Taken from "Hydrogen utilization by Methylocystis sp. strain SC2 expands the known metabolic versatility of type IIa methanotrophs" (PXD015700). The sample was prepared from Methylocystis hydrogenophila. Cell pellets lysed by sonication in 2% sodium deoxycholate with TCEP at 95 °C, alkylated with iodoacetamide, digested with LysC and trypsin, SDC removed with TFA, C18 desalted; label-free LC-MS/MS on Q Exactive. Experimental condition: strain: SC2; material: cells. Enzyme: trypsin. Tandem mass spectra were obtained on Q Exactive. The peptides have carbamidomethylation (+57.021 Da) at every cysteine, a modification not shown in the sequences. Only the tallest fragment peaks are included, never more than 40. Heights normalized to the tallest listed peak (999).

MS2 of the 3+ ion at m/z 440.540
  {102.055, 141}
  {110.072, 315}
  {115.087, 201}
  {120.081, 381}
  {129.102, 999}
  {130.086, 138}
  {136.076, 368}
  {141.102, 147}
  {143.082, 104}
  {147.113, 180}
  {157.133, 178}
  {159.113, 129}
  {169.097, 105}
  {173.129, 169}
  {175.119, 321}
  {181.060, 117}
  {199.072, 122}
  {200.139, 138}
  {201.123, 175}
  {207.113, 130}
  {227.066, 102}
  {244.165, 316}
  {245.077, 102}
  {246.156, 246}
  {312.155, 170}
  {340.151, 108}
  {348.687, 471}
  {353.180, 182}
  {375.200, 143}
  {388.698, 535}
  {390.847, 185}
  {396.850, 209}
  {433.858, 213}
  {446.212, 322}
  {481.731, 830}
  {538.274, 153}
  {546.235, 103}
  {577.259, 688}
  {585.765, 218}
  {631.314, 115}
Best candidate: EDIADAKSDEAR
Probability correct: 0.99
Elemental formula: C52H86N16O24 | Share of listed intensity explained: 39% | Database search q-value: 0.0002 | Observed mass: 1318.598 Da
Assigned peaks: 481.731 = y9^2 | 577.259 = y5 | 388.698 = y7^2 | 446.212 = y8^2 | 175.119 = y1 | 246.156 = y2 | 353.180 = y6^2 | 538.274 = y10^2 | 375.200 = y3 | 102.055 = a1 | 340.151 = b3-18 | 245.077 = b2 | 227.066 = b2-18